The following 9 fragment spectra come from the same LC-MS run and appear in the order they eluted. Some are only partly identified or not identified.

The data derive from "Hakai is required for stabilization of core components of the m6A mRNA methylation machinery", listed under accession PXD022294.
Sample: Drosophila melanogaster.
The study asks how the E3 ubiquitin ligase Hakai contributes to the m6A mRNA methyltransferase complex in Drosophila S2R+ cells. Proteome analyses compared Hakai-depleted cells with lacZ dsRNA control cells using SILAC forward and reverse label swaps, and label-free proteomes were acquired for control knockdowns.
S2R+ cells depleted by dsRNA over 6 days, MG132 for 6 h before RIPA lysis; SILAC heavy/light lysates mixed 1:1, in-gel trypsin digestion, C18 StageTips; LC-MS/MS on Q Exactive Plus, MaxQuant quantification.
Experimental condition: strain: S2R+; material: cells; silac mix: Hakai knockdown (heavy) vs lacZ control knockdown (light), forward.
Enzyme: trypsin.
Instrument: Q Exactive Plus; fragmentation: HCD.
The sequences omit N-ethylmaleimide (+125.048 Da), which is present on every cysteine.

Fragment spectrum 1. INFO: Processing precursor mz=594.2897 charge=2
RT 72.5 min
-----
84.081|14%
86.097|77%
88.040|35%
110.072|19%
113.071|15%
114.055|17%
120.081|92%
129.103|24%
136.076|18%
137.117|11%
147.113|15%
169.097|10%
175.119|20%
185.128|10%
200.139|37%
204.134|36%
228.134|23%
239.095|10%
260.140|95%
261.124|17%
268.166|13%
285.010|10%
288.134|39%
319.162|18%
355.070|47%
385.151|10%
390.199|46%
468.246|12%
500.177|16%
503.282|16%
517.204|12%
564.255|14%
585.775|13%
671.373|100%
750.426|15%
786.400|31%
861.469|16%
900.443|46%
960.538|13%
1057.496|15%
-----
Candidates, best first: {"[Delta:H(2)C(2)]-NFNDPAIADGK": 0.45}
Annotated peaks:
-----
84.081|14% "K-NH3 immonium"
86.097|77% "L/I immonium"
88.040|35% "D immonium"
110.072|19% "unassigned"
113.071|15% "a1"
114.055|17% "unassigned"
120.081|92% "F immonium"
129.103|24% "y1-H2O"
136.076|18% "unassigned"
137.117|11% "unassigned"
147.113|15% "y1"
169.097|10% "int(PA)"
175.119|20% "unassigned"
185.128|10% "int(AI)"
200.139|37% "unassigned"
204.134|36% "y2"
228.134|23% "unassigned"
239.095|10% "unassigned"
260.140|95% "a2"
261.124|17% "unassigned"
268.166|13% "unassigned"
285.010|10% "unassigned"
288.134|39% "b2"
319.162|18% "y3"
355.070|47% "unassigned"
385.151|10% "b3-NH3"
390.199|46% "y4"
468.246|12% "int(PAIAD)"
500.177|16% "b4-NH3"
503.282|16% "y5"
517.204|12% "b4"
564.255|14% "unassigned"
585.775|13% "precursor-NH3^2"
671.373|100% "y7"
750.426|15% "unassigned"
786.400|31% "y8"
861.469|16% "unassigned"
900.443|46% "y9"
960.538|13% "unassigned"
1057.496|15% "unassigned"
-----

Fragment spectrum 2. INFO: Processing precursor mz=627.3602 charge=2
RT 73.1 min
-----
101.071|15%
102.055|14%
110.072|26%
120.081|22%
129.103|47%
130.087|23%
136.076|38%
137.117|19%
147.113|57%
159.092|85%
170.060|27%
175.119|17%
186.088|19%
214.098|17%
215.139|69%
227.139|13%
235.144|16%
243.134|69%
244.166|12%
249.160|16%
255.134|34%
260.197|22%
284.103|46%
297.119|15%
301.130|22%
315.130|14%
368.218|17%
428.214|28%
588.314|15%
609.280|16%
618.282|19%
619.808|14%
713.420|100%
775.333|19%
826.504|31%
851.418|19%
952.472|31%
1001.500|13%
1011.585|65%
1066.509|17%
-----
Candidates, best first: {"IEGQLPQ[Deamidated]QVIK": 0.75, "IEGQLPQQ[Deamidated]VIK": 0.25}
The doubt is over which residue is modified.
From protein: Splicing factor SRp54 (Srp54, O61646); Location: 123-133
Annotated peaks (first sequence):
-----
101.071|15% "Q immonium"
102.055|14% "E immonium"
110.072|26% "unassigned"
120.081|22% "unassigned"
129.103|47% "y1-H2O"
130.087|23% "y1-NH3"
136.076|38% "unassigned"
137.117|19% "unassigned"
147.113|57% "y1"
159.092|85% "unassigned"
170.060|27% "unassigned"
175.119|17% "unassigned"
186.088|19% "unassigned"
214.098|17% "unassigned"
215.139|69% "a2"
227.139|13% "unassigned"
235.144|16% "unassigned"
243.134|69% "b2"
244.166|12% "unassigned"
249.160|16% "unassigned"
255.134|34% "unassigned"
260.197|22% "y2"
284.103|46% "unassigned"
297.119|15% "int(EGQ-H2O)"
301.130|22% "unassigned"
315.130|14% "int(EGQ)"
368.218|17% "unassigned"
428.214|28% "b4"
588.314|15% "unassigned"
609.280|16% "unassigned"
618.282|19% "unassigned"
619.808|14% "unassigned"
713.420|100% "y6"
775.333|19% "unassigned"
826.504|31% "y7"
851.418|19% "unassigned"
952.472|31% "unassigned"
1001.500|13% "unassigned"
1011.585|65% "y9"
1066.509|17% "unassigned"
-----

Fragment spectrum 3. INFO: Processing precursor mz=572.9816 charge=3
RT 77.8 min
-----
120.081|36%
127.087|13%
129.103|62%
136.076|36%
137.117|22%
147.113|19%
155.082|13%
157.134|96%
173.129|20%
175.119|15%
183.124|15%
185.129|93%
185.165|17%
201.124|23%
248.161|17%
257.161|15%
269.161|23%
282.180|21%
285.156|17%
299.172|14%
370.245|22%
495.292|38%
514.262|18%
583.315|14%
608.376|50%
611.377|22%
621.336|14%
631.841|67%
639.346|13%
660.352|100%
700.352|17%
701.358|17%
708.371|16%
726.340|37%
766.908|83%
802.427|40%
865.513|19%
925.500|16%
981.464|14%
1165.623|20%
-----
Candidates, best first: {"LAGGVGPPLTKPN[Deamidated]SSAHL": 0.98}
Modifications: deamidation on N13; Calculated monoisotopic mass: 1715.9206 Da; Matched intensity: 53%; From protein: Phosphoacetylglucosamine mutase (nst, Q9VTZ4); Location: 532-549; Order taken from the database: P8-K11, P12-N13, S14-A16, H17-L18
Annotated peaks:
-----
120.081|36% "unassigned"
127.087|13% "int(GP-CO)"
129.103|62% "unassigned"
136.076|36% "unassigned"
137.117|22% "unassigned"
147.113|19% "unassigned"
155.082|13% "int(GP)"
157.134|96% "a2"
173.129|20% "unassigned"
175.119|15% "unassigned"
183.124|15% "unassigned"
185.129|93% "b2"
185.165|17% "unassigned"
201.124|23% "unassigned"
248.161|17% "unassigned"
257.161|15% "unassigned"
269.161|23% "y2"
282.180|21% "unassigned"
285.156|17% "int(AGGV)"
299.172|14% "b4"
370.245|22% "unassigned"
495.292|38% "unassigned"
514.262|18% "y5"
583.315|14% "y11^2"
608.376|50% "unassigned"
611.377|22% "unassigned"
621.336|14% "unassigned"
631.841|67% "y12^2"
639.346|13% "unassigned"
660.352|100% "y13^2"
700.352|17% "unassigned"
701.358|17% "unassigned"
708.371|16% "unassigned"
726.340|37% "y7"
766.908|83% "y16^2"
802.427|40% "y17^2"
865.513|19% "unassigned"
925.500|16% "unassigned"
981.464|14% "unassigned"
1165.623|20% "y11"
-----

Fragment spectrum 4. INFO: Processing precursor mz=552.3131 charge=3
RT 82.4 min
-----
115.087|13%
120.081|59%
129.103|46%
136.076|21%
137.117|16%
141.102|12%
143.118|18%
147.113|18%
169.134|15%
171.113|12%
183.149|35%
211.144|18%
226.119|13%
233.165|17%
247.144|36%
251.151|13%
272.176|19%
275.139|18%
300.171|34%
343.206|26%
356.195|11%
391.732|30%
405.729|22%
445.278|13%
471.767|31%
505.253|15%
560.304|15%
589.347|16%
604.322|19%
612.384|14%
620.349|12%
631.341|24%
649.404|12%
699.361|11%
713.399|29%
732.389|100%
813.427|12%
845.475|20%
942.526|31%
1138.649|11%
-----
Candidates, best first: {"[Delta:H(2)C(2)]-TFNKPVPITADQAVK": 0.75}
Annotated peaks:
-----
115.087|13% "unassigned"
120.081|59% "F immonium"
129.103|46% "y1-H2O"
136.076|21% "unassigned"
137.117|16% "unassigned"
141.102|12% "unassigned"
143.118|18% "int(AV-CO)"
147.113|18% "y1"
169.134|15% "unassigned"
171.113|12% "int(AV)"
183.149|35% "int(PI-CO)"
211.144|18% "int(PI)"
226.119|13% "unassigned"
233.165|17% "unassigned"
247.144|36% "a2"
251.151|13% "unassigned"
272.176|19% "unassigned"
275.139|18% "b2"
300.171|34% "unassigned"
343.206|26% "unassigned"
356.195|11% "unassigned"
391.732|30% "unassigned"
405.729|22% "b7^2"
445.278|13% "y4"
471.767|31% "y9^2"
505.253|15% "unassigned"
560.304|15% "y5"
589.347|16% "unassigned"
604.322|19% "unassigned"
612.384|14% "unassigned"
620.349|12% "unassigned"
631.341|24% "y6"
649.404|12% "unassigned"
699.361|11% "unassigned"
713.399|29% "b6"
732.389|100% "y7"
813.427|12% "unassigned"
845.475|20% "y8"
942.526|31% "y9"
1138.649|11% "y11"
-----

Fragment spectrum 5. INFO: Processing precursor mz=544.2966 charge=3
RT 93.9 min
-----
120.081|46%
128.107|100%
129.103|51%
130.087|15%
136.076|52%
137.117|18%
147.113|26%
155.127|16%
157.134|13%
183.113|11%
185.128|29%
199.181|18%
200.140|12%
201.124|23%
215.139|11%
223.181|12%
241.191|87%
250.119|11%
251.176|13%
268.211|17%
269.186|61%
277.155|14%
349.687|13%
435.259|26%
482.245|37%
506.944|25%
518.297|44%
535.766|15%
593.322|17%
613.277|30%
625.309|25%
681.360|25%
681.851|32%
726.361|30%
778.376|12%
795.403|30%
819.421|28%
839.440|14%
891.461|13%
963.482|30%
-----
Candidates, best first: {"[Acetyl]-ILIANTPM[Oxidation]DTDKIK": 0.35}
Annotated peaks:
-----
120.081|46% "unassigned"
128.107|100% "a1"
129.103|51% "y1-H2O"
130.087|15% "y1-NH3"
136.076|52% "unassigned"
137.117|18% "unassigned"
147.113|26% "y1"
155.127|16% "unassigned"
157.134|13% "unassigned"
183.113|11% "unassigned"
185.128|29% "unassigned"
199.181|18% "unassigned"
200.140|12% "unassigned"
201.124|23% "unassigned"
215.139|11% "unassigned"
223.181|12% "unassigned"
241.191|87% "a2"
250.119|11% "unassigned"
251.176|13% "b2-H2O"
268.211|17% "unassigned"
269.186|61% "b2"
277.155|14% "unassigned"
349.687|13% "unassigned"
435.259|26% "unassigned"
482.245|37% "y8^2"
506.944|25% "unassigned"
518.297|44% "unassigned"
535.766|15% "unassigned"
593.322|17% "unassigned"
613.277|30% "unassigned"
625.309|25% "y11^2"
681.360|25% "unassigned"
681.851|32% "y12^2"
726.361|30% "unassigned"
778.376|12% "unassigned"
795.403|30% "unassigned"
819.421|28% "unassigned"
839.440|14% "unassigned"
891.461|13% "unassigned"
963.482|30% "y8"
-----

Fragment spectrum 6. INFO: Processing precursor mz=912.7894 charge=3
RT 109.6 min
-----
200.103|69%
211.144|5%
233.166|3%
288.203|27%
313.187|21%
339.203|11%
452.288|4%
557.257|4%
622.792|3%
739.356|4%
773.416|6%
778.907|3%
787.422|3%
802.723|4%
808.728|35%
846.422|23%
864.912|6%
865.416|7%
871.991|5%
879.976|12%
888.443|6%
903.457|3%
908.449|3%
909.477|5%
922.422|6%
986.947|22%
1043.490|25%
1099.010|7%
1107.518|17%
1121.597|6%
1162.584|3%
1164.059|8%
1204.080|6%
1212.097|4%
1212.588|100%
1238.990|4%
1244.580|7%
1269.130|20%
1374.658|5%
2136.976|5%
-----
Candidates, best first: {"AQLPLQIEDASRPENADDAEGLN[Deamidated]IR": 0.90}
Modifications: deamidation on N23; Calculated monoisotopic mass: 2735.3362 Da; Matched intensity: 83%; From protein: Aspartate--tRNA ligase, cytoplasmic (AspRS, Q9XYM1); Location: 179-203; Order taken from the database: A1-Q2, A10-D17, A19-N23, I24-R25
Annotated peaks:
-----
200.103|69% "b2"
211.144|5% "int(LP)"
233.166|3% "unassigned"
288.203|27% "y2"
313.187|21% "b3"
339.203|11% "int(QLP)"
452.288|4% "int(QLPL)"
557.257|4% "unassigned"
622.792|3% "unassigned"
739.356|4% "unassigned"
773.416|6% "y7"
778.907|3% "unassigned"
787.422|3% "unassigned"
802.723|4% "unassigned"
808.728|35% "y22^3"
846.422|23% "y23^3"
864.912|6% "y16^2"
865.416|7% "y16^2 13C"
871.991|5% "unassigned"
879.976|12% "unassigned"
888.443|6% "y8"
903.457|3% "unassigned"
908.449|3% "unassigned"
909.477|5% "unassigned"
922.422|6% "y17^2"
986.947|22% "y18^2"
1043.490|25% "y19^2"
1099.010|7% "y20-NH3^2"
1107.518|17% "y20^2"
1121.597|6% "unassigned"
1162.584|3% "unassigned"
1164.059|8% "y21^2"
1204.080|6% "y22-NH3^2"
1212.097|4% "unassigned"
1212.588|100% "y22^2"
1238.990|4% "unassigned"
1244.580|7% "unassigned"
1269.130|20% "y23^2"
1374.658|5% "unassigned"
2136.976|5% "unassigned"
-----

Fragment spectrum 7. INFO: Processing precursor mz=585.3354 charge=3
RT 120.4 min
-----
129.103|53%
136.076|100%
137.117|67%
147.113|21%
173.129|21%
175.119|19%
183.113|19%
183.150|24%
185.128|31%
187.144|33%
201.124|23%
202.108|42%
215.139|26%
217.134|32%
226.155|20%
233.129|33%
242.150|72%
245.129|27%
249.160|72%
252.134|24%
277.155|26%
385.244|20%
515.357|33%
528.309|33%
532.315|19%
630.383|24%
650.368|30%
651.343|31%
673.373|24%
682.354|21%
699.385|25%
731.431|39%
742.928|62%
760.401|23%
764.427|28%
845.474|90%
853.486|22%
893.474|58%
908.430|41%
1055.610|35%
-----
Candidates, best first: {"[Acetyl]-NLGKPFPLNTDVGVLK": 0.80}
Annotated peaks:
-----
129.103|53% "y1-H2O"
136.076|100% "unassigned"
137.117|67% "unassigned"
147.113|21% "y1"
173.129|21% "unassigned"
175.119|19% "unassigned"
183.113|19% "unassigned"
183.150|24% "unassigned"
185.128|31% "unassigned"
187.144|33% "unassigned"
201.124|23% "unassigned"
202.108|42% "unassigned"
215.139|26% "unassigned"
217.134|32% "unassigned"
226.155|20% "unassigned"
233.129|33% "unassigned"
242.150|72% "a2"
245.129|27% "unassigned"
249.160|72% "unassigned"
252.134|24% "b2-H2O"
277.155|26% "unassigned"
385.244|20% "unassigned"
515.357|33% "y5"
528.309|33% "y10^2"
532.315|19% "unassigned"
630.383|24% "y6"
650.368|30% "y12^2"
651.343|31% "unassigned"
673.373|24% "unassigned"
682.354|21% "b6-NH3"
699.385|25% "b6"
731.431|39% "y7"
742.928|62% "y14^2"
760.401|23% "unassigned"
764.427|28% "unassigned"
845.474|90% "y8"
853.486|22% "unassigned"
893.474|58% "unassigned"
908.430|41% "unassigned"
1055.610|35% "y10"
-----

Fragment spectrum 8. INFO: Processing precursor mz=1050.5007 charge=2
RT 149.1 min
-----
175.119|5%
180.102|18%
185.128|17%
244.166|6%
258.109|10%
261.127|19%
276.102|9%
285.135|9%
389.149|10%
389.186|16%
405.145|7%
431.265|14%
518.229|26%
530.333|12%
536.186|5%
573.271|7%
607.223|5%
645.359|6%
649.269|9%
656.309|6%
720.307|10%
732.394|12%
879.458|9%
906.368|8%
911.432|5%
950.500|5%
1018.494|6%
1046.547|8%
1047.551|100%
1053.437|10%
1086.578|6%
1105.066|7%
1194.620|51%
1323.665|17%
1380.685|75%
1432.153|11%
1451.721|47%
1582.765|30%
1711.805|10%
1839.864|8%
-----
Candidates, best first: {"LM[Oxidation]QEMAGEFPAFSDVFVR[Label:13C(6)15N(4)]": 0.99}
Modifications: oxidation on M2 and a heavy SILAC label on R18; Calculated monoisotopic mass: 2098.9732 Da; Matched intensity: 87%; From protein: RE12073p (Trabd, Q9VG01); Location: 417-434; Order taken from the database: L1-M2, F16-V17
Annotated peaks:
-----
175.119|5% "unassigned"
180.102|18% "unassigned"
185.128|17% "y1"
244.166|6% "unassigned"
258.109|10% "int(QE)"
261.127|19% "b2"
276.102|9% "int(M[Oxidation]Q)"
285.135|9% "unassigned"
389.149|10% "int(QEM)"
389.186|16% "b3"
405.145|7% "int(M[Oxidation]QE)"
431.265|14% "y3"
518.229|26% "b4"
530.333|12% "y4"
536.186|5% "int(M[Oxidation]QEM)"
573.271|7% "unassigned"
607.223|5% "unassigned"
645.359|6% "y5"
649.269|9% "b5"
656.309|6% "b6-CH4SO"
720.307|10% "b6"
732.394|12% "y6"
879.458|9% "y7"
906.368|8% "b8"
911.432|5% "y16-H2O^2"
950.500|5% "y8"
1018.494|6% "precursor-CH4SO^2"
1046.547|8% "unassigned"
1047.551|100% "y9"
1053.437|10% "b9"
1086.578|6% "unassigned"
1105.066|7% "unassigned"
1194.620|51% "y10"
1323.665|17% "y11"
1380.685|75% "y12"
1432.153|11% "unassigned"
1451.721|47% "y13"
1582.765|30% "y14"
1711.805|10% "y15"
1839.864|8% "y16"
-----

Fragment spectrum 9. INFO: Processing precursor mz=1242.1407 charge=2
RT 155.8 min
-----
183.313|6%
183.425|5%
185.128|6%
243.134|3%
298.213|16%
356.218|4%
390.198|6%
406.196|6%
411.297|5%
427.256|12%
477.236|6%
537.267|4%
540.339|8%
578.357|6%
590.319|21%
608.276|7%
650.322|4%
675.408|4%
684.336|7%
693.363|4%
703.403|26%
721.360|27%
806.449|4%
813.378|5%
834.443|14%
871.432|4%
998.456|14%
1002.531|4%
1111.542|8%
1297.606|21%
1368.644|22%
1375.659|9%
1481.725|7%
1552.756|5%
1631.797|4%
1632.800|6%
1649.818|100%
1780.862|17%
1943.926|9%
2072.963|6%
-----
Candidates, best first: {"LAIIEYMPALAGQ[Deamidated]LGQEFFDQK": 0.90}
Modifications: deamidation on Q13; Calculated monoisotopic mass: 2482.2454 Da; Matched intensity: 78%; From protein: Serine/threonine-protein phosphatase PP2A 65 kDa regulatory subunit (Pp2A-29B, P36179); Location: 423-444; Order taken from the database: L1-A2, G12-Q13, G15-Q16, D20-K22
Annotated peaks:
-----
183.313|6% "unassigned"
183.425|5% "unassigned"
185.128|6% "b2"
243.134|3% "int(IE)"
298.213|16% "b3"
356.218|4% "int(IIE)"
390.198|6% "y3"
406.196|6% "int(IEY)"
411.297|5% "b4"
427.256|12% "int(AIIE)"
477.236|6% "unassigned"
537.267|4% "y4"
540.339|8% "b5"
578.357|6% "unassigned"
590.319|21% "unassigned"
608.276|7% "unassigned"
650.322|4% "unassigned"
675.408|4% "a6"
684.336|7% "y5"
693.363|4% "unassigned"
703.403|26% "b6"
721.360|27% "unassigned"
806.449|4% "a7"
813.378|5% "y6"
834.443|14% "b7"
871.432|4% "unassigned"
998.456|14% "y8"
1002.531|4% "b9"
1111.542|8% "y9"
1297.606|21% "y11"
1368.644|22% "y12"
1375.659|9% "unassigned"
1481.725|7% "y13"
1552.756|5% "y14"
1631.797|4% "y15-H2O"
1632.800|6% "y15-NH3"
1649.818|100% "y15"
1780.862|17% "y16"
1943.926|9% "y17"
2072.963|6% "y18"
-----